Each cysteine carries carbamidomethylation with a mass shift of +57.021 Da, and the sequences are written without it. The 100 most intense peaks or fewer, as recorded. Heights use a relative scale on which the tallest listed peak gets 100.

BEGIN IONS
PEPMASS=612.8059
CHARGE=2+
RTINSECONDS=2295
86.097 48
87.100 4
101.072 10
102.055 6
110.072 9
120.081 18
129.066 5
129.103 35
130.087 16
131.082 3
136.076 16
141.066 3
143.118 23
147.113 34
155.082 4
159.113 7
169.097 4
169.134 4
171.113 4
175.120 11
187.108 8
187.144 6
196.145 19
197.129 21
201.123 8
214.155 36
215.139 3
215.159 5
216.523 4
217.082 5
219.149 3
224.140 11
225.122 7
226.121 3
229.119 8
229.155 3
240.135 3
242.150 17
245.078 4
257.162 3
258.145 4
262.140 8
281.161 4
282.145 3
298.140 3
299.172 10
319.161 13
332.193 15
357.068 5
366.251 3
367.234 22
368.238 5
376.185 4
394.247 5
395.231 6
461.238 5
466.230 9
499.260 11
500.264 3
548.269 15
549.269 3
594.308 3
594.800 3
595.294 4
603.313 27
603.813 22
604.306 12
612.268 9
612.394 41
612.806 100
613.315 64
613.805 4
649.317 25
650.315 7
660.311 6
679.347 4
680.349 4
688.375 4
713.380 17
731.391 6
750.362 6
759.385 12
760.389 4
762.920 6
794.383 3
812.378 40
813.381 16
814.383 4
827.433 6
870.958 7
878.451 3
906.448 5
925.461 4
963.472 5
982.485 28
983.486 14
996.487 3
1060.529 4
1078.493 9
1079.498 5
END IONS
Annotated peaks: 86.097: imm(L/I), 87.100: imm(L/I) isotope, 102.055: imm(E), 120.081: imm(F), 129.103: y1-H2O, 130.087: y1-NH3, 147.113: y1, 262.140: y2, 319.161: y3, 466.230: y4, 548.269: y5-NH3, 549.269: y5-NH3 isotope, 612.806: prec^2, 649.317: y6-NH3, 650.315: y6-NH3 isotope, 660.311: b5, 731.391: a6, 759.385: b6, 760.389: b6 isotope, 878.451: a7, 906.448: b7, 963.472: b8, 1078.493: b9, 1079.498: b9 isotope
Peptide: RECLTVFGDK
P(correct): 0.98
Alternative assignments: none
Chemical formula: C52H85N15O17S; Precursor mass error: +0.3 ppm; Share of listed intensity explained: 35%; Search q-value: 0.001; Protein: UDP-glucose 4-epimerase (Esi_0132_0038, D8LEL5); Location: 155-164; Organism: Ectocarpus siliculosus; Neutral mass: 1223.597 Da
Likely also present: QLGIYTSEGQK (2+, m/z 612.32): 242.150: b2, 299.172: b3, 332.193: y3, 461.238: y4, 812.378: y7, 925.461: y8, 982.485: y9

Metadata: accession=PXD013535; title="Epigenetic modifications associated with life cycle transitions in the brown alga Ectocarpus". Source species: Ectocarpus siliculosus. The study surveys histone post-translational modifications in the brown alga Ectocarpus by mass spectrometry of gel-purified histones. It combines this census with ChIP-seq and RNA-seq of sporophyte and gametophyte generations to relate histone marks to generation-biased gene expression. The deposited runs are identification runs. Sample details: strain: Ec32; material: histones from isolated nuclei; extract: acid-extracted histones, SDS-PAGE gel band, protease digest. Digestion enzyme: trypsin. MS/MS on Q Exactive HF-X, fragmentation by HCD.